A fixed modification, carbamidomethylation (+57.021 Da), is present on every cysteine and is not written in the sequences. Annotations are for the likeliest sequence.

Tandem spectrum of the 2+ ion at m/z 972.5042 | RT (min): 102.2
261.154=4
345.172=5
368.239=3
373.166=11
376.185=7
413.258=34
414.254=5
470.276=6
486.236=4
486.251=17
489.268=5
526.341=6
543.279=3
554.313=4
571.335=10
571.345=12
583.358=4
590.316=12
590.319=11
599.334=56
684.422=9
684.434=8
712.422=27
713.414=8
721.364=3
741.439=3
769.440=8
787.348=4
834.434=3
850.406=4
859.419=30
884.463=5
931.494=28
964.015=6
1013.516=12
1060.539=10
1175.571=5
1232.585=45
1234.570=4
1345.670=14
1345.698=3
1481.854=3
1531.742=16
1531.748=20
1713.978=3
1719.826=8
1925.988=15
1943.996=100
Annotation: y3 +GGK at 261.15 | y4 +D at 376.19 | y5 +I at 489.27 | y6 +T at 590.32 | y7 +M at 721.36 | y8 +L at 834.43 | y9 +P at 931.49 | y10 +E at 1060.54 | y11 +D at 1175.57 | y12 +G at 1232.59 | y13 +L at 1345.67 | y14 +W at 1531.75 | y15^2+ +W at 859.42 | b3 +LIW at 413.26 | b4 +W at 599.33 | b5 +L at 712.42 | b6 +G at 769.44 | b7 +D at 884.46 | b8 +E at 1013.52 | y15-H2O^2+ at 850.41 | a4 at 571.35 | a5 at 684.42 | parent at 1944.00 | int(WW-CO) at 345.17 | int(WW) at 373.17 | int(IWW) at 486.25
Candidate sequences: {"LIWWLGDEPLMTIDGGK": "99%"}
Chemical formula: C91H138N20O25S; Calculated monoisotopic mass: 1942.9863 Da; Precursor mass error: +3.9 ppm; Share of listed intensity explained: 78%; Bonds covered: 13 of 16; Precursor neutral mass: 1942.994 Da; Order taken from the database: G15-K17

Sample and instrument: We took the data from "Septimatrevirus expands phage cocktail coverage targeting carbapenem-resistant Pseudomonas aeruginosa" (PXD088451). Enzymatic digestion was performed using trypsin. Spectra were acquired on timsTOF HT.